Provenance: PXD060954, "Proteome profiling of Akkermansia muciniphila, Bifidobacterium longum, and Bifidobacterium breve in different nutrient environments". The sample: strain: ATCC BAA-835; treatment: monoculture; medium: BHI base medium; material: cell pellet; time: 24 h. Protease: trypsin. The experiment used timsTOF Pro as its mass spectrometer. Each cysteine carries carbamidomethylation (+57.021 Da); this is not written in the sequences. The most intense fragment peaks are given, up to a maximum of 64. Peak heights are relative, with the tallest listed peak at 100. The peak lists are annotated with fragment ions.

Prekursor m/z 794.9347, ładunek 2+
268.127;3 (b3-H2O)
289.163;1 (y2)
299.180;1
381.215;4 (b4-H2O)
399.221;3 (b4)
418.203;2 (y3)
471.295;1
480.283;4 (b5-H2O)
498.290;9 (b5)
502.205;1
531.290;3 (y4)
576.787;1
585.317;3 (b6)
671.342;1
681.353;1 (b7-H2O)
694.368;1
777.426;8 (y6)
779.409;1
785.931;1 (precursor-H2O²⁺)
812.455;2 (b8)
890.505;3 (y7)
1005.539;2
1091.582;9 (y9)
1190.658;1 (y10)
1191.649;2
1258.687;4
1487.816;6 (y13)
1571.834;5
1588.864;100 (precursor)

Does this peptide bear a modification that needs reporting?
No modification to report.

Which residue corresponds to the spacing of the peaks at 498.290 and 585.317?
The difference is 87.027, which corresponds to serine (S), residue mass 87.032.

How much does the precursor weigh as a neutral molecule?
It comes to 1587.855 Da, via (m/z − 1.00728) × 2.

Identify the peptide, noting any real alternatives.
TPSLVSNIFVLENR [99%]

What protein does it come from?
Tetratricopeptide repeat protein (Amuc_1857, B2UN60), residues 225 to 238.